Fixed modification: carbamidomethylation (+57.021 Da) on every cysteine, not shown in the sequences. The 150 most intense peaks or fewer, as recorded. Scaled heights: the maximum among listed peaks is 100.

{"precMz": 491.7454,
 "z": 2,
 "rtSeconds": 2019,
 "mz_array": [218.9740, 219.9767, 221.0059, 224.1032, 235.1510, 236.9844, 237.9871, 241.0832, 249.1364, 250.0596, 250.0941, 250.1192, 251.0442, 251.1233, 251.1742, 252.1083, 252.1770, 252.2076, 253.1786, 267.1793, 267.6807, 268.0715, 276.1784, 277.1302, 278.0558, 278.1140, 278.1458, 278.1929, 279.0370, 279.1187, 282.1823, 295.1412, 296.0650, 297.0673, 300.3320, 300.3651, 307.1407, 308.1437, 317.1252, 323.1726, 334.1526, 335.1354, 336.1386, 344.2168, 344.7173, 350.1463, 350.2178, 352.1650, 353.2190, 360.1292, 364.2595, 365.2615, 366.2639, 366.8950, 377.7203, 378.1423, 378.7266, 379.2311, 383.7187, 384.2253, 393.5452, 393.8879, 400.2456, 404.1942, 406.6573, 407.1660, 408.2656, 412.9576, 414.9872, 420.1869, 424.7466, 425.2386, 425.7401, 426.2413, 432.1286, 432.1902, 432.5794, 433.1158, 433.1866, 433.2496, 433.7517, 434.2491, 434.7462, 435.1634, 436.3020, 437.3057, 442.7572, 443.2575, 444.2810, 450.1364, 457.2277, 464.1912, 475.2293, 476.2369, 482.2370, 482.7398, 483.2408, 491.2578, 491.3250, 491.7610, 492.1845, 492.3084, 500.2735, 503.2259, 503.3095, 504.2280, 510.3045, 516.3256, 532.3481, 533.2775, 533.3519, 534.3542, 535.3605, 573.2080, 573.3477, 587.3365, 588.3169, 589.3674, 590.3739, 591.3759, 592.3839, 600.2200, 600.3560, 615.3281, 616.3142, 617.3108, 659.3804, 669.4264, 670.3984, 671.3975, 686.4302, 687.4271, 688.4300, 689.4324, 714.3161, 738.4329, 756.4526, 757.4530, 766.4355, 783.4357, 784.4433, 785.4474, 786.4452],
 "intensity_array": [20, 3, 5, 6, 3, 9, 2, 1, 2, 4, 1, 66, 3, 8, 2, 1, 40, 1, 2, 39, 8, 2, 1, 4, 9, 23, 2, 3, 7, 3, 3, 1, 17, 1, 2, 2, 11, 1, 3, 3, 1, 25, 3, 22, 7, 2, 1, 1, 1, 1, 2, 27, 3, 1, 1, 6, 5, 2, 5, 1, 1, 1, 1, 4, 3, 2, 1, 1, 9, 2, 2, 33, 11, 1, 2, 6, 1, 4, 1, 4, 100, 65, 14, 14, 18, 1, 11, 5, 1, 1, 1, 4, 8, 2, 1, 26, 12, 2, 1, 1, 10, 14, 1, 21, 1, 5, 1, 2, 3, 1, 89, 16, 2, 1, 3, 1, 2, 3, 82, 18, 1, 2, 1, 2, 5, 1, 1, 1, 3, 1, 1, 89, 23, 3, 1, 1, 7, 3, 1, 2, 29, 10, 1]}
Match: QS[+79.9663]PGPALAR[+6.0201] [99%]
Mods: phosphorylation on S2 and a heavy SILAC label on R9
Calculated monoisotopic mass: 981.4740 Da
Precursor mass error: +2.3 ppm
Backbone bonds with an ion: 6 of 8
From protein: Forkhead box protein K1 (FOXK1, P85037)
Protein positions: 100-108
Protein's organism: Homo sapiens
Peak identities: [(252.1770, "y2+"), (365.2615, "y3+"), (436.3020, "y4+"), (533.3519, "y5+"), (267.1793, "y5++"), (590.3739, "y6+"), (687.4271, "y7+"), (344.2168, "y7++"), (296.0650, "b2+"), (450.1364, "b4+"), (235.1510, "y2-NH3+"), (516.3256, "y5-NH3+"), (573.3477, "y6-NH3+"), (670.3984, "y7-NH3+"), (756.4526, "y8-H3PO4+"), (378.7266, "y8-H3PO4++"), (278.0558, "b2-H2O+"), (279.0370, "b2-NH3+"), (295.1412, "b3-H3PO4+"), (352.1650, "b4-H3PO4+"), (432.1286, "b4-H2O+"), (433.1158, "b4-NH3+"), (600.2200, "b6-H2O+"), (268.0715, "a2+"), (442.7572, "precursor-H3PO4++"), (482.7398, "precursor-H2O++"), (282.1823, "int(PAL)"), (323.1726, "int(PGPA)"), (353.2190, "int(PALA)"), (253.1786, "y2+ iso1"), (267.6807, "y5++ iso1"), (297.0673, "b2+ iso1"), (344.7173, "y7++ iso1"), (366.2639, "y3+ iso1"), (379.2311, "y8-H3PO4++ iso1"), (437.3057, "y4+ iso1"), (443.2575, "precursor-H3PO4++ iso1"), (483.2408, "precursor-H2O++ iso1"), (534.3542, "y5+ iso1"), (535.3605, "y5+ iso2"), (591.3759, "y6+ iso1"), (592.3839, "y6+ iso2"), (671.3975, "y7-NH3+ iso1"), (688.4300, "y7+ iso1"), (689.4324, "y7+ iso2"), (757.4530, "y8-H3PO4+ iso1")]

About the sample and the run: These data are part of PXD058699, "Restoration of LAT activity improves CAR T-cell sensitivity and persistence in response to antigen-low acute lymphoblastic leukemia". The sample under study is from Homo sapiens. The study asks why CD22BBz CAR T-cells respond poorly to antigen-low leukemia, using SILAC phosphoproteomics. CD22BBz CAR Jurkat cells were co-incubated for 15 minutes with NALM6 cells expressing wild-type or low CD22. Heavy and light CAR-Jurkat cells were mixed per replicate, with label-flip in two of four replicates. The sample: strain: Jurkat (CD22BBz CAR clone) co-incubated with NALM6; material: cells; time: 15 min co-incubation; extract: phosphopeptides (TiO2 and Fe-NTA enrichment); fraction: high pH fraction 11. Proteins were digested with trypsin. Spectra from Q Exactive HF-X, fragmentation method HCD.